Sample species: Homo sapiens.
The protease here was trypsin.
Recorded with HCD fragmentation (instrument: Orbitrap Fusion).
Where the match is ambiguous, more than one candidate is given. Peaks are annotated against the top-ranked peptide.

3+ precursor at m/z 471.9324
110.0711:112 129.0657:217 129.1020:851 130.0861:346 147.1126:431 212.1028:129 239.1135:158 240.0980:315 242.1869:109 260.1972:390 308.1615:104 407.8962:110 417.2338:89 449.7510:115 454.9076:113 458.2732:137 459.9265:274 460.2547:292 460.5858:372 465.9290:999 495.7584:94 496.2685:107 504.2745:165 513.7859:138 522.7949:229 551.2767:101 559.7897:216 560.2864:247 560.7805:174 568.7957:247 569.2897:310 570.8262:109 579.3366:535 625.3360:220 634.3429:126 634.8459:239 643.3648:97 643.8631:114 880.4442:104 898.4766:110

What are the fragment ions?
ion	m/z
y1	147.1126
y2	260.1972
y7²⁺	458.2732
y8²⁺	522.7949
y9²⁺	579.3366
y10²⁺	643.3648
b10²⁺	634.3429
y1-H2O	129.1020
y1-NH3	130.0861
y2-H2O	242.1869
y8-H2O²⁺	513.7859
y9-NH3²⁺	570.8262
b2-H2O	239.1135
b2-NH3	240.0980
b8-H2O²⁺	504.2745
b9-H2O²⁺	568.7957
b9-NH3²⁺	569.2897
b10-H2O²⁺	625.3360
p-H2O³⁺	465.9290
y10²⁺+i	643.8631

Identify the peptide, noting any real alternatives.
QQLERQNKELK
Match confidence: 99%
Competing matches: none

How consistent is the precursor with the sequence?
Computed m/z 471.9318, giving +1.3 ppm error.

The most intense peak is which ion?
For m/z 465.9290, the assignment is p-H2O³⁺: the whole peptide after loss of water.